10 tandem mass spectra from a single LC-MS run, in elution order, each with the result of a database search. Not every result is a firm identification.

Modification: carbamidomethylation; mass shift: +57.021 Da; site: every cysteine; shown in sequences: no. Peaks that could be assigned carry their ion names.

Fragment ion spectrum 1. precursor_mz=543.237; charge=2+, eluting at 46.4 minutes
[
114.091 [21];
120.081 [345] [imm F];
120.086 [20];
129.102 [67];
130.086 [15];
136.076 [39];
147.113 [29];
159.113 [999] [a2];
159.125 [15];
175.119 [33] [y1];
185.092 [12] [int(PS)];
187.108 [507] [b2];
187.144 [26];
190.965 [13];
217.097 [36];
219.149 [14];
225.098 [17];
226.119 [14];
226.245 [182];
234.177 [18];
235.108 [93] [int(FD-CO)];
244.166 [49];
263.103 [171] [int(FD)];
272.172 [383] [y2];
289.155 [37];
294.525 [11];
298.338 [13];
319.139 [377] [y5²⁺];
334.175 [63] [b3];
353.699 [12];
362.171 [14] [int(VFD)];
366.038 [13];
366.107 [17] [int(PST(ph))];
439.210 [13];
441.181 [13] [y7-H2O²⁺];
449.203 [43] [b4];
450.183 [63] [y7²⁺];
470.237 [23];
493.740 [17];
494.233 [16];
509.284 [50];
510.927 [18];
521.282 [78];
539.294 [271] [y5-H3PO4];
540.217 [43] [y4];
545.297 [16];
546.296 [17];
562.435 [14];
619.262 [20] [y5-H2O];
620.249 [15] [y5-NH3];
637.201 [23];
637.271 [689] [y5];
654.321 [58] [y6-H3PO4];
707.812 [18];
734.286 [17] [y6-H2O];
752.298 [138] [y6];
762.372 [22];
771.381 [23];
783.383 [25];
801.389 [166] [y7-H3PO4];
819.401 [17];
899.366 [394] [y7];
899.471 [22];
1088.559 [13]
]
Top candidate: SVFDPST(ph)PR
Posterior probability: 0.80
Runners-up: SVFDPS(ph)TPR (0.15)
The peaks do not settle the modification site.
Measured neutral mass: 1084.459 Da

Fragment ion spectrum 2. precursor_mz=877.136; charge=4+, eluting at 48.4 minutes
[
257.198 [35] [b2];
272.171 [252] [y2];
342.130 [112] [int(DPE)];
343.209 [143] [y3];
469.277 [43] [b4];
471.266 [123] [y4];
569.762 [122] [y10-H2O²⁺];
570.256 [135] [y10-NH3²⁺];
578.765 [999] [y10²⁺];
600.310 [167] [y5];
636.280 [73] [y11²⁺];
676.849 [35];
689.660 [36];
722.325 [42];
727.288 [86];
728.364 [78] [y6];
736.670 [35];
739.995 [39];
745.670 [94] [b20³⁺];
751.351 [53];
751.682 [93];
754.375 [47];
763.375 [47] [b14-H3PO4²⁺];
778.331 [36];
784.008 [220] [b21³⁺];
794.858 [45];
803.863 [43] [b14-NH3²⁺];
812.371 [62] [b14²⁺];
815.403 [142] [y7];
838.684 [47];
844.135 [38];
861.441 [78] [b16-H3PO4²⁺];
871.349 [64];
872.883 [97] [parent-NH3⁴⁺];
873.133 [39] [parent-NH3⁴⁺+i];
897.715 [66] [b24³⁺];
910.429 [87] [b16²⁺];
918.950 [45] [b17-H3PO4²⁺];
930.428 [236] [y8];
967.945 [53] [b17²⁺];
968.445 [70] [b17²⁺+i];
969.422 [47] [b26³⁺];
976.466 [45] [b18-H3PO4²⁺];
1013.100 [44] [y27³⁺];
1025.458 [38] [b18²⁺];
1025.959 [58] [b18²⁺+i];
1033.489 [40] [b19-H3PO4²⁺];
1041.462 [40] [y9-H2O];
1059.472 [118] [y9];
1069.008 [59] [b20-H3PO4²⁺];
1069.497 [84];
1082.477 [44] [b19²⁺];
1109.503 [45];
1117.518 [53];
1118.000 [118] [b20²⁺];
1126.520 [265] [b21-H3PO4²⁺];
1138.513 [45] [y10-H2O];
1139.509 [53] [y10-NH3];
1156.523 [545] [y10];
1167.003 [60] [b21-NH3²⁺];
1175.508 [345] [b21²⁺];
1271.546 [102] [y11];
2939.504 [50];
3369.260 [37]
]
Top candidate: KKPDKDVDDLSQSS(ph)PVDDNADPEDSQEQAPR
Posterior probability: 0.55
Runners-up: KKPDKDVDDLS(ph)QSSPVDDNADPEDSQEQAPR (0.30); KKPDKDVDDLSQS(ph)SPVDDNADPEDSQEQAPR (0.15)
The peaks do not settle the modification site.
Measured neutral mass: 3504.515 Da

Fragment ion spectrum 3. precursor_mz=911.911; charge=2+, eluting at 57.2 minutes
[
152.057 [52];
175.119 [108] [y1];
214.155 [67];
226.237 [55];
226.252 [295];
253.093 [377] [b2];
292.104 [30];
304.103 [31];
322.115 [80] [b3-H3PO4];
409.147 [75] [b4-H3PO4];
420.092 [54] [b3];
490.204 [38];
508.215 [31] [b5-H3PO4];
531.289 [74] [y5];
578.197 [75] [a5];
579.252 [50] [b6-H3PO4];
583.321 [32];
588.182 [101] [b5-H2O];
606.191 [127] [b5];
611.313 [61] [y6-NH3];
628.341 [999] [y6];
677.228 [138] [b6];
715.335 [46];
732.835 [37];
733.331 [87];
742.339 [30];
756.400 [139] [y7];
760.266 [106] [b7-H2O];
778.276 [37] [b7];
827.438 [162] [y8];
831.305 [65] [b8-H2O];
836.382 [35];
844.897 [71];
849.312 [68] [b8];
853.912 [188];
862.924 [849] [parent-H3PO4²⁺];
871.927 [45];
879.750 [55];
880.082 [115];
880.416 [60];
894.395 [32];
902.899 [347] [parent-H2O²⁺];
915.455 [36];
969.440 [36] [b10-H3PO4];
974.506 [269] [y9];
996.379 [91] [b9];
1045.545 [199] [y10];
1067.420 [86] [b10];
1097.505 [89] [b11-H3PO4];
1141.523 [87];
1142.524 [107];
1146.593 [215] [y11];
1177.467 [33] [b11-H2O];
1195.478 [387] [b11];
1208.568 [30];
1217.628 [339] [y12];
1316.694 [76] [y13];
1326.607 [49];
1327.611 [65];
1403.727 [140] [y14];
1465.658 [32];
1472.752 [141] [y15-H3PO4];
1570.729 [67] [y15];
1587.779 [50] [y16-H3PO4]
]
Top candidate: HDS(ph)SVATAFAQPPSTAR
Posterior probability: 0.98
Runners-up: none
Intensity explained: 78%
Measured neutral mass: 1821.807 Da

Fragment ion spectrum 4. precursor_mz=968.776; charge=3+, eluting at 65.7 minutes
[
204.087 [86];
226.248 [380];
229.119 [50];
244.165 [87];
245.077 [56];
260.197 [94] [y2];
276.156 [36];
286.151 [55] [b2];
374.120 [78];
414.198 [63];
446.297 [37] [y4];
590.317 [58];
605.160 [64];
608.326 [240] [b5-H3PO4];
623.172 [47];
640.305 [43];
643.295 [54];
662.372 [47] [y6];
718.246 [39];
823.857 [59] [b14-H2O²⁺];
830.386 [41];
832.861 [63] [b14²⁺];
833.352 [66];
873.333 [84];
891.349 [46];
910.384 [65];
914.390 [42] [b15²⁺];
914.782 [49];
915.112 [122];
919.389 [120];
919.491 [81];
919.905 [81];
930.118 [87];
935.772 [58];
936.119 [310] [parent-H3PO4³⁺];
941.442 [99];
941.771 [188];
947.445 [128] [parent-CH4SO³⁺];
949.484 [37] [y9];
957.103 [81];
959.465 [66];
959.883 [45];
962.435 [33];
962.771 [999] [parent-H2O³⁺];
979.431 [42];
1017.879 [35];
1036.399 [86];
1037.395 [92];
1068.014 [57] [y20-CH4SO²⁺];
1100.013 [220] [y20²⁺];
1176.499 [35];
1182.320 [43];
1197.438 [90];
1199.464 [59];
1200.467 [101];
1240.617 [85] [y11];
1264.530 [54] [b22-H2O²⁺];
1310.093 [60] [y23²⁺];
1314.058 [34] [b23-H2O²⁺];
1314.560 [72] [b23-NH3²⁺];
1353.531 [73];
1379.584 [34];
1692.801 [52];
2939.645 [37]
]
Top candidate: ERPRS(ph)PPTNSLSM(ox)DYQTADSESVLK
Posterior probability: 0.85
Runners-up: none
Intensity explained: 45%
Measured neutral mass: 2903.306 Da

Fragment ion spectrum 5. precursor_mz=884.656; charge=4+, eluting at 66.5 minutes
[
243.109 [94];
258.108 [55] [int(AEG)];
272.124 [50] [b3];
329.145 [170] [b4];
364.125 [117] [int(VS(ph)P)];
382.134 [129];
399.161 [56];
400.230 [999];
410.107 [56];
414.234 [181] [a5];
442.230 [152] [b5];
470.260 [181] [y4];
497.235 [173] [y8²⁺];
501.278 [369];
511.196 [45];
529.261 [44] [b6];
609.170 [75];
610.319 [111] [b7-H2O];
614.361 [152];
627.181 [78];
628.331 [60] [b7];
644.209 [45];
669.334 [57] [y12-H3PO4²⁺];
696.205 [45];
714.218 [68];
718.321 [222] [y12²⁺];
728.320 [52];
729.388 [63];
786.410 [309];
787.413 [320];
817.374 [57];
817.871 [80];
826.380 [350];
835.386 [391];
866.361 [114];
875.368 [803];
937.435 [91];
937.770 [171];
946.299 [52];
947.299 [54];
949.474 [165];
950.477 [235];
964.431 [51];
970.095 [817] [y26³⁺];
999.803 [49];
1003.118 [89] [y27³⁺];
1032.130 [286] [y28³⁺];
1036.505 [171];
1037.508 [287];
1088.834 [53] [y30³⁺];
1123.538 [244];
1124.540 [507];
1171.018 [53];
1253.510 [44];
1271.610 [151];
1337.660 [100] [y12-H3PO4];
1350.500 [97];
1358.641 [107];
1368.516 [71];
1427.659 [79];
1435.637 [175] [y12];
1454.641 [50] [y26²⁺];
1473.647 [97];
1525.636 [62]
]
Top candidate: AAEGISVPDNSQGQSDKDTSIPETDEKVS(ph)PPEK
Posterior probability: 0.90
Runners-up: none
Intensity explained: 29%
Measured neutral mass: 3534.595 Da

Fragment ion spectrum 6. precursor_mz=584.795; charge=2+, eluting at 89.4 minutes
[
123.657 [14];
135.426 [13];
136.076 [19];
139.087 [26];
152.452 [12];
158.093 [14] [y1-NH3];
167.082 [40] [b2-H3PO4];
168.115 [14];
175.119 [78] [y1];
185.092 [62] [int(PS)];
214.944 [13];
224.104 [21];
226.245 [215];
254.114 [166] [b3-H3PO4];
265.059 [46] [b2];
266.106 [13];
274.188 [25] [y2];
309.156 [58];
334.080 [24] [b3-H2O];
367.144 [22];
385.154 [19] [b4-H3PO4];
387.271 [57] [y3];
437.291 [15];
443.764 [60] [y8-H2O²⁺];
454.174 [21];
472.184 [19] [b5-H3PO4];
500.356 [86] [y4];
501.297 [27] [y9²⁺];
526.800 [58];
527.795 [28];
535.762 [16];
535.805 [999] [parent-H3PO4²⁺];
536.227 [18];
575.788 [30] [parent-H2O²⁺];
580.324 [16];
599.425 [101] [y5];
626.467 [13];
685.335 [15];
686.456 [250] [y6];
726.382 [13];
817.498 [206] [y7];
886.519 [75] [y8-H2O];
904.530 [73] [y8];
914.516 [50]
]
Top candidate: S(ph)PSMSVLLVR
Posterior probability: 0.99
Runners-up: none
Intensity explained: 78%
Measured neutral mass: 1167.575 Da

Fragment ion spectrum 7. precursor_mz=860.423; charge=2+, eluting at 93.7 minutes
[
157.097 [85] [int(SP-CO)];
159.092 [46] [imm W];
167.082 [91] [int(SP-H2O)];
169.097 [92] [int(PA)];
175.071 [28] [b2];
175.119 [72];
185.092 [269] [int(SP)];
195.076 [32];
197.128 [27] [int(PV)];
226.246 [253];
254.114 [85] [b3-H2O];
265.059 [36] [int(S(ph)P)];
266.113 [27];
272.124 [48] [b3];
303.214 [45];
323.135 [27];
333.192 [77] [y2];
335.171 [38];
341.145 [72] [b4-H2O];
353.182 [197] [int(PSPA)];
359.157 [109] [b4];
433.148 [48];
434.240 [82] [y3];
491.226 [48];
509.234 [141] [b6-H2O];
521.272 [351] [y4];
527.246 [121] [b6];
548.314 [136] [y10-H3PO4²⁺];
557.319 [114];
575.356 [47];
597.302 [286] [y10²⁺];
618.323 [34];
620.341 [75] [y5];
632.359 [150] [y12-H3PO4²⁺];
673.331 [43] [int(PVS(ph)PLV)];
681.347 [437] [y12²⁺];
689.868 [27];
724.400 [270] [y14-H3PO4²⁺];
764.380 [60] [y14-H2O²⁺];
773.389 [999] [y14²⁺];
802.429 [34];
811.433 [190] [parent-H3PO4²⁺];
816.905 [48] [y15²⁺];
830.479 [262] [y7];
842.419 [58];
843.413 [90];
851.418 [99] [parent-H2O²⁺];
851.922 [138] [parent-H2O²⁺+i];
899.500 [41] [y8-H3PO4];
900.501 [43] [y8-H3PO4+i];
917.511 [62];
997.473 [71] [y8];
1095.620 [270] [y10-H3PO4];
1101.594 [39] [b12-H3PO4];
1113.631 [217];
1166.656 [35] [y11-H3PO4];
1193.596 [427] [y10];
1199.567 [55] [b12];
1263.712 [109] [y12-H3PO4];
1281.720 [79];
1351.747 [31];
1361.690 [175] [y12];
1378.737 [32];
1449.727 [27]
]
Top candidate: SSPSPAPVS(ph)PLVSTWK
Posterior probability: 0.99
Runners-up: none
Intensity explained: 82%
Measured neutral mass: 1718.831 Da

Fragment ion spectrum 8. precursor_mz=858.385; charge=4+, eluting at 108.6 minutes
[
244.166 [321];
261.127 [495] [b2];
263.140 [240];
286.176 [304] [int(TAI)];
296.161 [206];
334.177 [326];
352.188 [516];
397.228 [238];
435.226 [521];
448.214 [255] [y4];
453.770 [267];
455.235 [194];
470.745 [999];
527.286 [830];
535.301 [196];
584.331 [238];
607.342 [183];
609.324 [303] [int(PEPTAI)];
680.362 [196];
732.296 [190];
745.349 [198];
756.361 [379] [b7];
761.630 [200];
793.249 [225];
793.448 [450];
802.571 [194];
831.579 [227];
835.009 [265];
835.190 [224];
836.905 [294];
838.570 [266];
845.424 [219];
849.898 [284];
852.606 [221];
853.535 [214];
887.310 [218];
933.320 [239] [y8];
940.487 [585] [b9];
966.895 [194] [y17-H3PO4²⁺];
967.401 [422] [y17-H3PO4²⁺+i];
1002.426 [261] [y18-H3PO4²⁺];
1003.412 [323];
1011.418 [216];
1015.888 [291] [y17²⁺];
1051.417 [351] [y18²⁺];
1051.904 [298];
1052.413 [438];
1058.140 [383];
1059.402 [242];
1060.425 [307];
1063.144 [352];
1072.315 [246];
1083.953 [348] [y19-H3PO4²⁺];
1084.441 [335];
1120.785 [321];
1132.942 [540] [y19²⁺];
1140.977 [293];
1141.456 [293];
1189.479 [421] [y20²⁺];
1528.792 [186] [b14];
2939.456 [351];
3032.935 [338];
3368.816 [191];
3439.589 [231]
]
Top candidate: LM(ox)PEPTAIALLYAQQQQMTTHDNM(ox)GS(ph)GSER
Posterior probability: 0.75
Runners-up: LM(ox)PEPTAIALLYAQQQQM(ox)TTHDNMGS(ph)GSER (0.05)
The peaks do not settle the modification site.
Measured neutral mass: 3429.511 Da

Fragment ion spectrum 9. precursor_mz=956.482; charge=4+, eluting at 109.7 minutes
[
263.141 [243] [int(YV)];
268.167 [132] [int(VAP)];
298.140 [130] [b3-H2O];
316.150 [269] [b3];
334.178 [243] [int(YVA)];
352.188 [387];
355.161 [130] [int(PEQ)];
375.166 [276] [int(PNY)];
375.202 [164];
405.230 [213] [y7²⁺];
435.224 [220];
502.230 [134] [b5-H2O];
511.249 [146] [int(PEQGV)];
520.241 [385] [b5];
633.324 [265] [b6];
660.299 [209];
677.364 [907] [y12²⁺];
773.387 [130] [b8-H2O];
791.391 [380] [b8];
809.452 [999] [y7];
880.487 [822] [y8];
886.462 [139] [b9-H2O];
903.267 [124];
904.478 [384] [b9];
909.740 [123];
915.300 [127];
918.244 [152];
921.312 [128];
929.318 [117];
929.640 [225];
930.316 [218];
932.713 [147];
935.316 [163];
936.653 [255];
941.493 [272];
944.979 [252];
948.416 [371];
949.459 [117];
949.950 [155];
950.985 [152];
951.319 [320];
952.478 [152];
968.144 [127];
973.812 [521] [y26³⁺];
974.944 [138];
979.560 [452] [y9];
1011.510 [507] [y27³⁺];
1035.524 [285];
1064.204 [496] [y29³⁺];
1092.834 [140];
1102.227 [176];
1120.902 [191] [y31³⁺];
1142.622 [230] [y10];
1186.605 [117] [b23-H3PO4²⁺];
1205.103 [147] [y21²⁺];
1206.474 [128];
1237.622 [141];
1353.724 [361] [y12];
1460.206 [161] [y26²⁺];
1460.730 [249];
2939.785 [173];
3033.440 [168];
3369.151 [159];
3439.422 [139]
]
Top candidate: ISDFGLSALPEQGVTILKTTCGT(ph)PNYVAPEVLSHK
Posterior probability: 0.25
Runners-up: ISDFGLSALPEQGVTILKTT(ph)CGTPNYVAPEVLSHK (0.25); ISDFGLSALPEQGVT(ph)ILKTTCGTPNYVAPEVLSHK (0.20); ISDFGLSALPEQGVTILKT(ph)TCGTPNYVAPEVLSHK (0.20)
The peaks do not settle the modification site.
Measured neutral mass: 3821.899 Da

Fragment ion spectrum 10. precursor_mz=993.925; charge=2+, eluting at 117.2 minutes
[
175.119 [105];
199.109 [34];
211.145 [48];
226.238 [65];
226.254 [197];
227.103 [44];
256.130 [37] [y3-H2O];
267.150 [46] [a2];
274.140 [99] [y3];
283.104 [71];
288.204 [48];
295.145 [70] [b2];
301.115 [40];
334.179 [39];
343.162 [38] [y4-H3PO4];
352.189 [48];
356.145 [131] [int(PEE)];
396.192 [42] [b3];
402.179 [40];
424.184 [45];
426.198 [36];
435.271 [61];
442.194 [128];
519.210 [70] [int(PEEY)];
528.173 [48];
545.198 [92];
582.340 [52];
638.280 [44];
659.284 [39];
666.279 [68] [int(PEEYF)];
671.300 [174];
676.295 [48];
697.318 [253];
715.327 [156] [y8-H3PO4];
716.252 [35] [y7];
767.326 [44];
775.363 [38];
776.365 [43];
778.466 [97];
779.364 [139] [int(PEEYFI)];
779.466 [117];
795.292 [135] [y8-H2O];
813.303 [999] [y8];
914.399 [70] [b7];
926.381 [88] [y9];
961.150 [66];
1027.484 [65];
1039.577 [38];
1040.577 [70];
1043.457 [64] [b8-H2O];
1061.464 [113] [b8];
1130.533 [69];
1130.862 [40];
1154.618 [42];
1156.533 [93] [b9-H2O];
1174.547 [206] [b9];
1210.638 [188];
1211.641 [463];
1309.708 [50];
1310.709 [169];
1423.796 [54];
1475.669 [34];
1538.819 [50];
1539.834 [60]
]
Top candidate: FFTPEEYFIPSSTS(ph)PGT
Posterior probability: 0.85
Runners-up: none
Intensity explained: 43%
Measured neutral mass: 1985.835 Da
Likely also present: EGNFDLVGNNFPVFFIR/2 at m/z 993.00, with 175.119 (y1) | 288.204 (y2) | 301.115 (b3) | 435.271 (y3) | 582.340 (y4) | 676.295 (b6) | 775.363 (b7) | 778.466 (y6) | 1039.577 (y8) | 1210.638 (y10) | 1309.708 (y11)

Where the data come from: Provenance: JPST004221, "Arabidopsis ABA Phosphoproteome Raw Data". The sample was taken from Arabidopsis thaliana. Recorded for this sample: strain: Col-0; genotype: wild type; material: root; treatment: abscisic acid (ABA); dose: 50 µM; time: 0 min; extract: phosphopeptide enrichment (HAMMOC). The proteins were cleaved with trypsin. Instrument: Q Exactive; fragmentation: HCD.